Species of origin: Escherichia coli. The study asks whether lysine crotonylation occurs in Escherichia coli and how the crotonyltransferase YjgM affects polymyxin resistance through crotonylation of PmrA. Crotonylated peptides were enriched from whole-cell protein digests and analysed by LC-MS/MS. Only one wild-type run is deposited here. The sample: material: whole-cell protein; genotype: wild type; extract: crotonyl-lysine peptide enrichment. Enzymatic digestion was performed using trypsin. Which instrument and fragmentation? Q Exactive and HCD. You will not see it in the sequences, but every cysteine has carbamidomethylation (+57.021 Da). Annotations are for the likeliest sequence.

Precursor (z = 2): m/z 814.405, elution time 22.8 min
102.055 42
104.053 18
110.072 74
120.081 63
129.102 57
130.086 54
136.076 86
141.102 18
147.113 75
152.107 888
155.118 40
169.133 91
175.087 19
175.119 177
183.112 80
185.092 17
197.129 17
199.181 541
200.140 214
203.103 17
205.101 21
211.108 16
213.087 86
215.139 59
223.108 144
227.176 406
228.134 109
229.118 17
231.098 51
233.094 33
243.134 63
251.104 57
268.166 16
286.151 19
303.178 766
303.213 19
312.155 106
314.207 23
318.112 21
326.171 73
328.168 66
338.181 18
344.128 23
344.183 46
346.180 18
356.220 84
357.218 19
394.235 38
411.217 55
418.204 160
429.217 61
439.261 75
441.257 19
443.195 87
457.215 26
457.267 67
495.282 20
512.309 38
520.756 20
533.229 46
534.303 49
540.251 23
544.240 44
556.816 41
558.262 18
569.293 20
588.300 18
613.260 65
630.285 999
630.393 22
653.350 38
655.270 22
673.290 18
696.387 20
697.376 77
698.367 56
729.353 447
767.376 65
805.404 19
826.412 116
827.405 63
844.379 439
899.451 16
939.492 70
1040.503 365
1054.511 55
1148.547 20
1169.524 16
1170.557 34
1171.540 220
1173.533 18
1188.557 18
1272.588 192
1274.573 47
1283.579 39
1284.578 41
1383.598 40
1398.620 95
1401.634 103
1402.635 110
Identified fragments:
y1	175.119
y2	303.178
y3	418.204
y4	533.229
y5	630.285
y6	729.353
y7	844.379
y8	1040.503
y8 2+	520.756
y9	1171.540
y10	1272.588
y11	1401.634
b2	227.176
b3	356.220
b4	457.267
b5	588.300
b7	899.451
y2-NH3	286.151
y5-NH3	613.260
a2	199.181
precursor-H2O 2+	805.404
int(VP-CO)	169.133
int(PD-CO)	185.092
int(VP)	197.129
int(ET-CO)	203.103
int(TM-CO)	205.101
int(PD)	213.087
int(LE-CO)	215.139
int(ET)	231.098
int(TM)	233.094
int(LE)	243.134
int(K[Crotonyl]D)	312.155
int(LET-H2O)	326.171
int(MK[Crotonyl])	328.168
int(LET)	344.183
int(TMK[Crotonyl])	429.217
int(MK[Crotonyl]D)	443.195
int(TMK[Crotonyl]D)	544.240
int(ETMK[Crotonyl])	558.262
immonium E	102.055
immonium M	104.053
y11 13C	1402.635
Assignment: LLETMK[Crotonyl]DVPDDQR - 99%
Elemental formula: C69H114N18O25S
Calculated monoisotopic mass: 1626.7923 Da
Explained intensity: 64%
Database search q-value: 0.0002
Organism: Escherichia coli
Residues the ladder does not order: none